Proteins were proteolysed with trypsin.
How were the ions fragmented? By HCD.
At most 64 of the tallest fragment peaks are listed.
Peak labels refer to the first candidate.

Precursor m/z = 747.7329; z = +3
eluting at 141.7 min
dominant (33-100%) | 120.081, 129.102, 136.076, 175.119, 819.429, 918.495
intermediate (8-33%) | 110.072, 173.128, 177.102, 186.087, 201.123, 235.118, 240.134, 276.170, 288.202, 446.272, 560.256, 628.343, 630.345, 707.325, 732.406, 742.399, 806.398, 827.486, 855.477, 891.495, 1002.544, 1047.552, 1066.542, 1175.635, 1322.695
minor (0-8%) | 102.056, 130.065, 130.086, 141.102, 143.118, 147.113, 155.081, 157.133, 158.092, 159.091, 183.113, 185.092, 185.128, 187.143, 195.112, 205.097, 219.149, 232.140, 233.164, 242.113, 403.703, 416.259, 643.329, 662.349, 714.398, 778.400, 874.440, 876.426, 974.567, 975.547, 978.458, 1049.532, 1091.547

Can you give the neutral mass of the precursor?
By the relation M = (m/z − 1.00728) × 3, M is 2240.177 Da.

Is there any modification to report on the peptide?
Yes, it has oxidation on M1.

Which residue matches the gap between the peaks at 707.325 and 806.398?
The step is 99.073; valine (V) has residue mass 99.068 and matches it.

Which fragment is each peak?
175.119 y1 +R | 288.202 y2 +L | 732.406 y7 | 819.429 y8 +S | 918.495 y9 +V | 1047.552 y10 +E | 1175.635 y11 +K | 1322.695 y12 +F | 560.256 b5 | 707.325 b6 +F | 806.398 b7 +V | 403.703 b7++ | 1066.542 b9 +IF | 662.349 b11++ +KE | 158.092 y1-NH3 | 628.343 y6-NH3 | 714.398 y7-H2O | 643.329 b6-CH4SO | 742.399 b7-CH4SO | 855.477 b8-CH4SO | 1002.544 b9-CH4SO | 1049.532 b9-NH3 | 876.426 b16-NH3++ | 778.400 a7 | 157.133 internal-AL-CO | 185.128 internal-AL | 186.087 internal-GQ | 276.170 internal-FK | 102.056 imm. E | 120.081 imm. F

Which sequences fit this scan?
1) M[Oxidation]RGQAFVIFKEVSSATNALR: 0.99

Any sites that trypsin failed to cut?
Uncut after R2 and K10; total 2.

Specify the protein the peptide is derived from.
U1 small nuclear ribonucleoprotein A (SNRPA, P09012), residues 51 to 70.